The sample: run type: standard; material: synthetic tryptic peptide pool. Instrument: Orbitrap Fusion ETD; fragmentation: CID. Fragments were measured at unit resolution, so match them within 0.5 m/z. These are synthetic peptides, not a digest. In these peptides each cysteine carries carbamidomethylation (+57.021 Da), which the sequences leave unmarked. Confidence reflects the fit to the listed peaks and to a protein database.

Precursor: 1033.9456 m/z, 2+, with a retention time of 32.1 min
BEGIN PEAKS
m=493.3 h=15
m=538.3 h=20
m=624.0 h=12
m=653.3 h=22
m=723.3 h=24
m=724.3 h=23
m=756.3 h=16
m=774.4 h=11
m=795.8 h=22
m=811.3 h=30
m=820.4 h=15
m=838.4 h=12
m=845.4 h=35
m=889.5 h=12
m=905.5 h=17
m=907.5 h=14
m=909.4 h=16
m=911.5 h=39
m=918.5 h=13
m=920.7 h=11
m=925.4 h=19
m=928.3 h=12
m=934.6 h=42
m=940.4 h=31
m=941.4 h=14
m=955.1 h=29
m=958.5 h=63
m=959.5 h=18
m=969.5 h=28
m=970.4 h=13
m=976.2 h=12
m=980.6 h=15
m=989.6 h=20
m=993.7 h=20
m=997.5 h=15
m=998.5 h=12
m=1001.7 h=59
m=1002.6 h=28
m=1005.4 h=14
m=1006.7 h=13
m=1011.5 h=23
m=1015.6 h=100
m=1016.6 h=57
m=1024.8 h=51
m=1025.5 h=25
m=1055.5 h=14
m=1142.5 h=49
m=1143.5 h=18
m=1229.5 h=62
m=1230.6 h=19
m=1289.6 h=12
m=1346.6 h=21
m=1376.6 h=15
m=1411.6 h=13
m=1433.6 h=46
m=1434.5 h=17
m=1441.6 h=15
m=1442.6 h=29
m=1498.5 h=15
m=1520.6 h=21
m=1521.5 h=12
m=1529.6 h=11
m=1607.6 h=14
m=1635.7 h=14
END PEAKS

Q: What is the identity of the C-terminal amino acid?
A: The residue is arginine (R).

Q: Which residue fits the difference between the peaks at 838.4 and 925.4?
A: That is a gap of 87.0, so it matches serine (S) (residue mass 87.0).

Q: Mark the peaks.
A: 538.3 y4 | 653.3 y5 | 724.3 y6 | 811.3 y7 | 820.4 b9-H2O | 838.4 b9 | 905.5 y17(2+) | 925.4 b10 | 940.4 y8 | 941.4 y8 iso1 | 955.1 y18(2+) | 1024.8 precursor-H2O(2+) | 1142.5 y10 | 1143.5 y10 iso1 | 1229.5 y11 | 1230.6 y11 iso1 | 1376.6 y12 | 1433.6 y13 | 1434.5 y13 iso1 | 1520.6 y14 | 1521.5 y14 iso1 | 1529.6 b16 | 1607.6 y15

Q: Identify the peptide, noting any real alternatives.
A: ASVSDSSGFSDSESADSLYR 98%